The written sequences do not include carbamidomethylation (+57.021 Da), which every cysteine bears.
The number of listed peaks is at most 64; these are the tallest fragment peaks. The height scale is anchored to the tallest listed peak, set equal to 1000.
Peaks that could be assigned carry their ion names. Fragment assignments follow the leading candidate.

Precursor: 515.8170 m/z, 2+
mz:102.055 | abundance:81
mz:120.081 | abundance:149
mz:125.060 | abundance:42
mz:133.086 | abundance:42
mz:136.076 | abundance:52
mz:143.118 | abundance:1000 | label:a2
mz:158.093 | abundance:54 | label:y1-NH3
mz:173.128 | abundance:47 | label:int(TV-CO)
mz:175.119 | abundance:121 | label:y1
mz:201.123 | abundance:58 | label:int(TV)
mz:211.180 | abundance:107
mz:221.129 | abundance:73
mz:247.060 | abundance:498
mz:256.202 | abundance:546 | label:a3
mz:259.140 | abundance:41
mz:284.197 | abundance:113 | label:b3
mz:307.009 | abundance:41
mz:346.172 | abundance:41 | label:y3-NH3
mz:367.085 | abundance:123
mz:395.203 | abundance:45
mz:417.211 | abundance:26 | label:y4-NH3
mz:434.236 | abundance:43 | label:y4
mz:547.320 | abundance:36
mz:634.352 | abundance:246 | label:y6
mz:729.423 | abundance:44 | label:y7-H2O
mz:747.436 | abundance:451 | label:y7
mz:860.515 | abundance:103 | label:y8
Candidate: GLILTVATSR (prob. 0.98)
Modified residues: none; Monoisotopic mass: 1029.6182 Da; Error: +1.2 ppm; Explained intensity: 69%; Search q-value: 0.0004; Source protein: Vomeronasal type-1 receptor (Vom1r66, A0ABK0M954); Observed mass: 1029.619 Da; Stretches of unproven order: G1-L2, T5-V6, A7-S9

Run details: Organism(s): Rattus norvegicus. The digest was prepared with trypsin.